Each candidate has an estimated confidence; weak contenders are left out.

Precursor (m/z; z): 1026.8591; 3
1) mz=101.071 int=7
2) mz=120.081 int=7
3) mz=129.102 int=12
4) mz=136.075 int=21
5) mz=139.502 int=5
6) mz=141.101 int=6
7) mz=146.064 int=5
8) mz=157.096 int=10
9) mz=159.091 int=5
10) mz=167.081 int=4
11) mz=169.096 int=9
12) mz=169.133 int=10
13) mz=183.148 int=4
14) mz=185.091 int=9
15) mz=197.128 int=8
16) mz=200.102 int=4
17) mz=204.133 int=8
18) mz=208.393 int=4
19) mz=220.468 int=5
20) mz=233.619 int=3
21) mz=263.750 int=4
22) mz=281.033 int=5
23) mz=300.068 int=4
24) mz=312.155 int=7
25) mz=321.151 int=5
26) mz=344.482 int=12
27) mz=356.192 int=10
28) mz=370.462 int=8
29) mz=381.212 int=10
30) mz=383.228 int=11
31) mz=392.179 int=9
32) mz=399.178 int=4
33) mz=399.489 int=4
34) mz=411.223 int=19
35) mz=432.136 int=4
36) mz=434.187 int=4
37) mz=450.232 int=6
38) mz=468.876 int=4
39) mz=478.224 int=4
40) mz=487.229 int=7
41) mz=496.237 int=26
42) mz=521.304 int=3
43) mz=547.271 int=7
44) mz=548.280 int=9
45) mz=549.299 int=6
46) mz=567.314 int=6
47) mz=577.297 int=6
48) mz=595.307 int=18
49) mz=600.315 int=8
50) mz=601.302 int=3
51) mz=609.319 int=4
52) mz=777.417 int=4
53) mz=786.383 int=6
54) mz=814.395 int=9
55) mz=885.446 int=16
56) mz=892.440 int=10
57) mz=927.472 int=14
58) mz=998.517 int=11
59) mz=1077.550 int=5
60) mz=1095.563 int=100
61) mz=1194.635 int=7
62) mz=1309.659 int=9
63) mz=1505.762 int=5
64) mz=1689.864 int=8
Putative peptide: GVQAMLDAVIDYLPSPVDVPAIN(-nh3)GILDDGK [favoured, 70%]; alternatively other [outside chance, 30%]
What each peak is:
ion	m/z
y11	1095.563
int(PSPVD)	496.237
imm(Y)	136.075
int(PVDV)	411.223
int(PSPVDV)	595.307
b9	885.446
y9	927.472
a2	129.102
b10	998.517
int(PSPV)	381.212
b2	157.096
b4	356.192
int(PV-CO)	169.133
int(IDY)	392.179
y13	1309.659
y11++	548.280
int(PS)	185.091
int(PA)	169.096
y8	814.395
int(PV)	197.128
y2	204.133
y17	1689.864
b6	600.315
imm(Q)	101.071
y12	1194.635
y5	547.271
int(PVD)	312.155
b5	487.229
int(PA-CO)	141.101
b8	786.383
int(PAIN(-nh3)GI)	549.299
y11-H2O	1077.550
y15	1505.762
int(PS-H2O)	167.081
int(QA)	200.102
y4	434.187

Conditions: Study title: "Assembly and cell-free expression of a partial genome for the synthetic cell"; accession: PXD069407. Cleaved with trypsin. Tandem mass spectra were obtained on Q Exactive.